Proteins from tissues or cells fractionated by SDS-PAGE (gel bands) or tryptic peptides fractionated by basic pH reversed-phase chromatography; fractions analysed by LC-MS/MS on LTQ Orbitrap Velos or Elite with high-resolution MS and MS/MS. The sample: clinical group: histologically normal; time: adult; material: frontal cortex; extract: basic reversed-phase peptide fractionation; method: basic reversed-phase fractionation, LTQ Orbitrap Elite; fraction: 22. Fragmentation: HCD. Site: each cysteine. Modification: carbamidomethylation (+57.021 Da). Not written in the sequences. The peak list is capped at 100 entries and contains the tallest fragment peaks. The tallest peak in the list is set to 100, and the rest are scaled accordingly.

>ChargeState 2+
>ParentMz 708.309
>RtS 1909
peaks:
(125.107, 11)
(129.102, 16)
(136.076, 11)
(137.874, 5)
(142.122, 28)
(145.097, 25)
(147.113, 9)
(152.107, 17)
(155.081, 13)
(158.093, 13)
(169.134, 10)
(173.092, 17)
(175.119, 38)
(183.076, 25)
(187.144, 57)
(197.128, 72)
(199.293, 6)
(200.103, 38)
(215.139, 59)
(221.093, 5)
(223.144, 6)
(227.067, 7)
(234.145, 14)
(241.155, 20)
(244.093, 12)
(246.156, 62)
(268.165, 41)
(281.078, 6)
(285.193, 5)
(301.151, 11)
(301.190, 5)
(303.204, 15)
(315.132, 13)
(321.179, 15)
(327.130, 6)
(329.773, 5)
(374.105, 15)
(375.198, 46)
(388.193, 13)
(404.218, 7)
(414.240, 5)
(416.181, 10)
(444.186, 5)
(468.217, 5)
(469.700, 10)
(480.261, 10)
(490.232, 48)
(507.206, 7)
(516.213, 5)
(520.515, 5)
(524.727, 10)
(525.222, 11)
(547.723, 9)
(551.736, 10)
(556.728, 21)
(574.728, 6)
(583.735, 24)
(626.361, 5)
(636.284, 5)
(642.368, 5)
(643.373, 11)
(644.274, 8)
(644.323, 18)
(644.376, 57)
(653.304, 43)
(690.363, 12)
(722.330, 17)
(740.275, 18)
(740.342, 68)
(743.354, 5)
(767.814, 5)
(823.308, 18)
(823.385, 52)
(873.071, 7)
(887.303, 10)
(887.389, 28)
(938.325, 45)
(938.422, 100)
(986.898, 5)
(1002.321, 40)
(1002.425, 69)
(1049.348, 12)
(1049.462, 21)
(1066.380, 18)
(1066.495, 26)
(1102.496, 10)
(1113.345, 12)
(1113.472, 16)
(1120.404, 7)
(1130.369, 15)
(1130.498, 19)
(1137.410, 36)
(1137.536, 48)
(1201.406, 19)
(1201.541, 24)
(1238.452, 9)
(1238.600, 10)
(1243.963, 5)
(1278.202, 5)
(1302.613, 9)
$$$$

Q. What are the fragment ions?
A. {"175.119": "y1", "246.156": "y2", "375.198": "y3", "444.186": "y7++", "215.139": "b2", "158.093": "y1-NH3", "197.128": "b2-H2O", "268.165": "b3-H2O", "187.144": "a2", "301.151": "TAQ internal", "315.132": "AQD internal", "136.076": "Y immonium"}

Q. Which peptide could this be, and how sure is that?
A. LTAQDM(ox)SYDEAR (confident, 99%)

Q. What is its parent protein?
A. Spectrin beta chain, non-erythrocytic 1 (SPTBN1, Q01082), residues 1296 to 1307.

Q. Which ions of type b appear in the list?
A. b2.